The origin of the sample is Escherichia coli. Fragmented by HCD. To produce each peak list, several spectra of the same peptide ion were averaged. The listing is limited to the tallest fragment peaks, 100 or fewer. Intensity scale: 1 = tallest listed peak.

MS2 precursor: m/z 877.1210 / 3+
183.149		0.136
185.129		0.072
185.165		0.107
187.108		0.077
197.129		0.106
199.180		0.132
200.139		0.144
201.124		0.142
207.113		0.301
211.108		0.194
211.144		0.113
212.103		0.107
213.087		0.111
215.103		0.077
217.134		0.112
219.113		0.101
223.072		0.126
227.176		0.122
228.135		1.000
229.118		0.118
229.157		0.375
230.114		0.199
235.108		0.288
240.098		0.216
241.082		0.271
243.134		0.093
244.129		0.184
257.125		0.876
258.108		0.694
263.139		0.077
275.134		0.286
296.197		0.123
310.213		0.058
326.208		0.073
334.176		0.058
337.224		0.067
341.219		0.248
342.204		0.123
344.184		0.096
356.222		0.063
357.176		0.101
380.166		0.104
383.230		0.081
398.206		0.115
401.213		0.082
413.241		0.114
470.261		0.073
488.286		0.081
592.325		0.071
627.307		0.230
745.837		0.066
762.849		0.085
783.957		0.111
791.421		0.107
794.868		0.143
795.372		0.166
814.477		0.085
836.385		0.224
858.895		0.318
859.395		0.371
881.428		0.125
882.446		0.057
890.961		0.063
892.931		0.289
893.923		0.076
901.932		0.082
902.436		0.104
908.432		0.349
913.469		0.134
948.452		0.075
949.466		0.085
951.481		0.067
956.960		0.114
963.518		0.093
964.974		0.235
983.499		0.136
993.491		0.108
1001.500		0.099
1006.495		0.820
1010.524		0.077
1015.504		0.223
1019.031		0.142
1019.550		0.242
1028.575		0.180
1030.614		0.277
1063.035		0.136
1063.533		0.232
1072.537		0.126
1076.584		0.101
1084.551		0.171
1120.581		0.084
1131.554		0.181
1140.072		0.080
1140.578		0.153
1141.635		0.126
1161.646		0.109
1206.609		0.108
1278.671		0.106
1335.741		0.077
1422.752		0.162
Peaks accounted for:
- y2, 275.134
- b2, 228.135
- b3, 341.219
- b4, 488.286
- b7, 881.428
- b14²⁺, 858.895
- b15²⁺, 908.432
- b16²⁺, 964.974
- b17²⁺, 1015.504
- y2-H2O, 257.125
- y2-NH3, 258.108
- y3-NH3, 357.176
- b2-NH3, 211.108
- b17-H2O²⁺, 1006.495
- b18-H2O²⁺, 1063.035
- b18-NH3²⁺, 1063.533
- a2, 200.139
- int(EVL), 342.204
- b14²⁺+i, 859.395
- b7+i, 882.446
Best match: VQLFDMFPHTAHYEVLTLLVQQ
Reliability: fairly confident
Modifications: none
Elemental formula: C123H185N29O33S
Monoisotopic mass: 2628.3410 Da
Explained intensity: 39%